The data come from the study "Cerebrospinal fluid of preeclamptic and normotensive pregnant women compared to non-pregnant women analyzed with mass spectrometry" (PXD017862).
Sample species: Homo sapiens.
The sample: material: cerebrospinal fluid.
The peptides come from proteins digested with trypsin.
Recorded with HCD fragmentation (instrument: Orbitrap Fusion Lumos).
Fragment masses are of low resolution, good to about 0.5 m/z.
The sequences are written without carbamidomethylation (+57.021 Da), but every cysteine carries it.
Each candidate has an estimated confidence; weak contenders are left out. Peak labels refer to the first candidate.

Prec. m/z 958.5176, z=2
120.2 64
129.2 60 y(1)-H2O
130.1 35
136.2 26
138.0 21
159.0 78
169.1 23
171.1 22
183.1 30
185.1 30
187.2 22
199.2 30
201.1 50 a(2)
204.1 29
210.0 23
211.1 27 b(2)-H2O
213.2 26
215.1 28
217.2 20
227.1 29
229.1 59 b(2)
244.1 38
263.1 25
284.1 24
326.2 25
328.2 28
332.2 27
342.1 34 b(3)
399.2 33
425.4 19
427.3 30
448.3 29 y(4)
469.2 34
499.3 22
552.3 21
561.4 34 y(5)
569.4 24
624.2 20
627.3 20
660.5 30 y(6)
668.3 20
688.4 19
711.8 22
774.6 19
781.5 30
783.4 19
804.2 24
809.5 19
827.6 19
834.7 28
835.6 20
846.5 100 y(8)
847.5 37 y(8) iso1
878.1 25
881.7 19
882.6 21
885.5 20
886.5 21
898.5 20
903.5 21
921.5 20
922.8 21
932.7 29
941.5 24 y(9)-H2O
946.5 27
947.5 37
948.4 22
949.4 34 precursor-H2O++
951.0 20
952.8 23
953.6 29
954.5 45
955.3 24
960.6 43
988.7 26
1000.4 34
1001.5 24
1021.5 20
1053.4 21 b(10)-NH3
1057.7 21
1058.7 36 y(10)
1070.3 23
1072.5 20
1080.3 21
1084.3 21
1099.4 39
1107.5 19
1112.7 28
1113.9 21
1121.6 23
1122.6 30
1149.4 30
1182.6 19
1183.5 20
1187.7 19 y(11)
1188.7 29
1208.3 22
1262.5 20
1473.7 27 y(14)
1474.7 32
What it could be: {"EVLTGNDEVIGQ(+0.98)VLSTLK": "98%"}
Modifications: deamidation on Q12 | Calculated monoisotopic mass: 1915.0150 Da | Explained intensity: 22% | Bonds covered: 9 of 17 | From protein: V-type proton ATPase subunit S1 (ATP6AP1, Q15904) | Residues: 194-211 | Species: Homo sapiens | Order not shown by the fragments: E1-V2, G5-D7, V9-I10, G11-Q12, S15-K18